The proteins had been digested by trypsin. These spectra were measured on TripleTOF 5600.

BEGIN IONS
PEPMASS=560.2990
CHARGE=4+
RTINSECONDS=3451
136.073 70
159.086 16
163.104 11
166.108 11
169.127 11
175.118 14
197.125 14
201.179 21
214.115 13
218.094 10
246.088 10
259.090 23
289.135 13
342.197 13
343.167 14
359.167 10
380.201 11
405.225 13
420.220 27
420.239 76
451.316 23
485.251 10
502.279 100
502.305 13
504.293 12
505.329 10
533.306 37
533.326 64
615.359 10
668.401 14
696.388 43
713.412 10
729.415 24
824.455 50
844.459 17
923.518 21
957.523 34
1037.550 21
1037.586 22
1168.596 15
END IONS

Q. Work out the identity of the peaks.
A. 175.118 y1, 405.225 y3, 502.279 y4, 615.359 y5, 729.415 y6, 957.523 y8, 420.239 b1, 533.326 b2, 696.388 b3, 824.455 b4, 923.518 b5, 1037.550 b6, 1168.596 b7, 289.135 y2-NH3, 485.251 y4-NH3, 505.329 a2, 668.401 a3, 218.094 internal NM-CO, 246.088 internal NM, 136.073 Imm-Y

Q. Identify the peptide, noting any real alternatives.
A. [iTRAQ8plex]-DLYQVNMILDNLPVMR, near certain, 99%